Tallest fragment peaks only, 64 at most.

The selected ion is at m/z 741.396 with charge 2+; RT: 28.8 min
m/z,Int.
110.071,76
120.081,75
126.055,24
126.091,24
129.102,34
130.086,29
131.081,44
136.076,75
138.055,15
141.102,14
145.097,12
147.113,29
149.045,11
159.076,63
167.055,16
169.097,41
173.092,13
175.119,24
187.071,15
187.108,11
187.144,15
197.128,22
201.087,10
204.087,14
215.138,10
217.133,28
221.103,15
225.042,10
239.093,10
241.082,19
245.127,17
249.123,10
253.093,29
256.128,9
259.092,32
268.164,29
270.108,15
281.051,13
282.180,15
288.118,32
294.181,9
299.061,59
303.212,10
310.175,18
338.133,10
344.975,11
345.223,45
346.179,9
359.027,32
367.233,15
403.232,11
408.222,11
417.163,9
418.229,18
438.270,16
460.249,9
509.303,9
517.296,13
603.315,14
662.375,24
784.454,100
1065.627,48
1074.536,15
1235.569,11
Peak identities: y1-H2O = 129.102 | y1-NH3 = 130.086 | a2 = 131.081 | y1 = 147.113 | b2 = 159.076 | internal-PAV = 268.164 | b3-H2O = 270.108 | internal-PAI = 282.180 | b3 = 288.118 | internal-PAVV = 367.233 | b4 = 417.163 | y4 = 418.229 | internal-PAVVA = 438.270 | y5 = 517.296 | y8 = 784.454 | y11 = 1065.627
First choice: SAEEPAIPAVVAAEK [secure, 99%]
Matched intensity: 33% | Source protein: Protein bangles and beads (bnb, P29746) | Residues: 192-206 | Protein's organism: Drosophila melanogaster | Observed mass: 1480.777 Da | Residues the ladder does not order: S1-A2, P5-I7, P8-V10, A12-E14

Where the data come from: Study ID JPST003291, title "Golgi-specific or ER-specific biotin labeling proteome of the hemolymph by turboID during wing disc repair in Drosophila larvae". The origin of the sample is Drosophila melanogaster. Conditions of this sample: material: larval hemolymph; genotype: fat body Mgat2-V5-TurboID (Golgi-targeted); treatment: wing disc ablation. Cleaved with trypsin. The spectra come from Q Exactive, and fragmentation was by HCD.